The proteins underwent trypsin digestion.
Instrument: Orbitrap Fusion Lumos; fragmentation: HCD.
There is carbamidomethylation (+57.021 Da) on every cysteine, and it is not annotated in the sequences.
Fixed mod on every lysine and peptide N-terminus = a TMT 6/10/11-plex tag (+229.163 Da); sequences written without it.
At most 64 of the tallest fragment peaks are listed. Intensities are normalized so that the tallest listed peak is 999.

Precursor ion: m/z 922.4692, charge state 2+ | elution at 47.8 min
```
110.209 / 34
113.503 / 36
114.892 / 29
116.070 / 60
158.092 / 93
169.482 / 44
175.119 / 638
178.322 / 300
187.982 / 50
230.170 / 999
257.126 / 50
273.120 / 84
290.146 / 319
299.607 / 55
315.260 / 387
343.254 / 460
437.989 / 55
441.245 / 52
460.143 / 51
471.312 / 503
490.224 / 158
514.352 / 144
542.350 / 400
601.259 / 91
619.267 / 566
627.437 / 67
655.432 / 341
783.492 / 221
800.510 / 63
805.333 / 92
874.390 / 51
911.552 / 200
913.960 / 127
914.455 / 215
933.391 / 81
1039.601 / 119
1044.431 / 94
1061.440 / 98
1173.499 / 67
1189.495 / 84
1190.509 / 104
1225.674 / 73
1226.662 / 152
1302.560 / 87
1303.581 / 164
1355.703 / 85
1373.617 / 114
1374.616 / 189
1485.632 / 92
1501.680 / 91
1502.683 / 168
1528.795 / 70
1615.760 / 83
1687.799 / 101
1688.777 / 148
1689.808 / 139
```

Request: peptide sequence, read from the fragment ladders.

From precursor m/z 922.4692 and charge 2+, the neutral mass comes to 1842.924 Da.

y series, reading in from the C-terminus, initial value water plus a proton (19.018):
y1 175.119: +156.101 = R
y2 290.146: +115.027 = D
y4 490.224: +200.078 = maybe A + E; order not shown
y5 619.267: +129.043 = E
y ion 805.333: +186.066 = maybe W, or A + D, or E + G; order not shown
y ion 933.391: +128.058 = Q
y ion 1061.440: +128.049 = Q
y ion 1189.495: +128.055 = Q
y ion 1373.617: +184.122 = maybe A + L/I; order not shown
y ion 1501.680: +128.063 = Q
From the last y ion to the intact peptide (MH+): 342.25 = L/I with the terminal +229.16

We read the b series from the N-terminus, starting from a proton (1.007):
b1 343.254: +342.247 = L/I with the terminal +229.16
b2 471.312: +128.058 = Q
b3 542.350: +71.038 = A
b4 655.432: +113.082 = L/I
b5 783.492: +128.060 = Q
b6 911.552: +128.060 = Q
b7 1039.601: +128.049 = Q
b ion 1225.674: +186.073 = maybe W, or A + D, or E + G; order not shown

Combined: LQALQQQ{186.073}E{200.078}DR. These steps give only the mass of each gap. Each L may be isoleucine.

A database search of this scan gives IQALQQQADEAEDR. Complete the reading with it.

186.073: AD, 186.064 by calculation
200.078: AE, 200.080 by calculation
Peptide mass: 1842.927 Da (calculated).

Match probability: 99%
Ions assigned: cleaved tag 230.170 | y1 175.119 | y5 619.267 | b2 471.312 | b1 343.254 | b3 542.350 | a1 315.260 | b4 655.432 | y2 290.146 | b5 783.492 | prec-NH3++ iso1 914.455 | b6 911.552 | y12 iso1 1374.616 | y4 490.224 | a3 514.352 | prec-NH3++ 913.960 | b7 1039.601 | y12 1373.617 | y10 iso1 1190.509 | y9 1061.440 | y9-NH3 1044.431 | y1-NH3 158.092 | y7 805.333 | y13 1501.680 | y5-H2O 601.259 | y10 1189.495 | y2-NH3 273.120 | y8 933.391 | b9 1225.674 | a4 627.437 | internal QALQ 441.245 | internal QQ 257.126